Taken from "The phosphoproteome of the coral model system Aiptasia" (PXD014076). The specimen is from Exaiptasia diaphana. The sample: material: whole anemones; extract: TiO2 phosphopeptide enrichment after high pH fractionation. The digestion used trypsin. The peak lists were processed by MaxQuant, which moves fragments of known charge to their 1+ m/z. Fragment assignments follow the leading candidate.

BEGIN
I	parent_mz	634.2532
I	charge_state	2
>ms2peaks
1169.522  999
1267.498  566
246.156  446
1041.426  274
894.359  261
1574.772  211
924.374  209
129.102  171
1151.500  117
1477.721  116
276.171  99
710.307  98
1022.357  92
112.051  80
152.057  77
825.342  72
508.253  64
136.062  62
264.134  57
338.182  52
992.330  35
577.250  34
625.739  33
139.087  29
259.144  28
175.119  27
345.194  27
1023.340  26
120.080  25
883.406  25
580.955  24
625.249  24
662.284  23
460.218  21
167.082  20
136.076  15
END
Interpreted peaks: 120.08 F immonium; 175.12 y1; 246.16 y2; 259.14 b2-17; 276.17 b2; 345.19 b3-98; 460.22 b4-98; 508.25 y4; 625.25 precursor-18^2; 625.74 precursor-17^2; 662.28 b6-98; 710.31 y6; 825.34 y7; 894.36 y8-98; 924.37 b8-98; 992.33 y8; 1022.36 b8; 1041.43 y9-98; 1267.50 precursor
Proposed peptide: KFS[Phospho]DSDFDAR
Posterior probability: 0.99
Close rivals: -
Monoisotopic mass: 1266.4918 Da; Precursor error: +0.0 ppm; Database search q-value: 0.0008; Source protein: ZZ-type domain-containing protein (A0A913X9F1); Residues: 459-468; Taxon: Exaiptasia diaphana; Observed mass: 1266.492 Da